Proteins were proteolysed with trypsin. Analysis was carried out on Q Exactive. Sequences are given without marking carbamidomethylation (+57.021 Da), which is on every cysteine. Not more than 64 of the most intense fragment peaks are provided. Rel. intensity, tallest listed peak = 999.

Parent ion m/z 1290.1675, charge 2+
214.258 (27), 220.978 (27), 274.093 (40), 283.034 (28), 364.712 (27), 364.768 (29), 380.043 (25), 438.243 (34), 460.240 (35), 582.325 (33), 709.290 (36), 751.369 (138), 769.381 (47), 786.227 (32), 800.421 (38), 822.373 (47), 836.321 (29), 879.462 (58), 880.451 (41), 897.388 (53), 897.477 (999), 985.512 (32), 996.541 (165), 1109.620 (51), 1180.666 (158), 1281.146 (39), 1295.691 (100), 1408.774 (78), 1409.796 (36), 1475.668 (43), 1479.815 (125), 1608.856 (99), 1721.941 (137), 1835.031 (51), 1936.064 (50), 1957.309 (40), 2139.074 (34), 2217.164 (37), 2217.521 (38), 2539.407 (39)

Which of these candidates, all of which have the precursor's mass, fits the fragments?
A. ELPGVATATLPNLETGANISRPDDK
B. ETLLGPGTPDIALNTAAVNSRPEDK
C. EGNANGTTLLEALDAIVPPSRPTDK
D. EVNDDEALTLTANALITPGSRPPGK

The answer is EGNANGTTLLEALDAIVPPSRPTDK, option C. Tally of matched b and y ions: 0 for A, 0 for B, 14 for C and 1 for D.

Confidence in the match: 0.99
Peak labels: 438.243 = internal PPSR, 460.240 = y4, 800.421 = y7, 879.462 = y8-H2O, 880.451 = y8-NH3, 897.477 = y8, 996.541 = y9, 1109.620 = y10, 1180.666 = y11, 1295.691 = y12, 1408.774 = y13, 1479.815 = y14, 1608.856 = y15, 1721.941 = y16, 1835.031 = y17, 1936.064 = y18, 2217.164 = b22